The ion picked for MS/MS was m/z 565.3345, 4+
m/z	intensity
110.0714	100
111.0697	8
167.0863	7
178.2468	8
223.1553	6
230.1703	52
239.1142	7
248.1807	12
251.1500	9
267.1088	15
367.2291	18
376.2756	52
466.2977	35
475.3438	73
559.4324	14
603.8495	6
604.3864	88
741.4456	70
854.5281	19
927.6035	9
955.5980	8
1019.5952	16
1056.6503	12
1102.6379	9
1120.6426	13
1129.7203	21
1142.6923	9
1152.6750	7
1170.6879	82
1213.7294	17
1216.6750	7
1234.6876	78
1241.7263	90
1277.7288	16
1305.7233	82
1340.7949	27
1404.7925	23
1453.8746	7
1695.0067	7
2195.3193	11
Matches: {"(tmt)-K(tmt)M(ox)EGVTNAVLHEVK(tmt)": "99%"}
Calculated monoisotopic mass: 2257.3073 Da
Matched intensity: 85%
Bond coverage: 9 of 13
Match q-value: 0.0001
Protein: Alpha-ketoglutarate-dependent dioxygenase FTO (FTO, Q9C0B1)
Residues: 409-422
Species: Homo sapiens
Observed mass: 2257.309 Da
Order taken from the database: K1-V5
Fragment ions:
110.07,immonium H
1241.73,b8-CH4SO
604.39,y3
1305.72,b8
1170.69,b7-CH4SO
1234.69,b7
475.34,y2
741.45,y4
376.28,y1
230.17,tag ion
1340.79,b9-CH4SO
1404.79,b9
854.53,y5
1277.73,a8
1019.60,b5
267.11,internal HE
559.43,a1
1120.64,b6
1056.65,b6-CH4SO
251.15,internal LH
1102.64,b6-H2O
955.60,b5-CH4SO
1453.87,b10-CH4SO
239.11,internal HE-CO
1216.68,b7-H2O
223.16,internal LH-CO

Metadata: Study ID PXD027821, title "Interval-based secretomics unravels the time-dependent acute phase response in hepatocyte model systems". Source organism: Homo sapiens. The sample: material: secretome (cell culture supernatant). Digestion of the proteins employed trypsin. Source instrument: Q Exactive.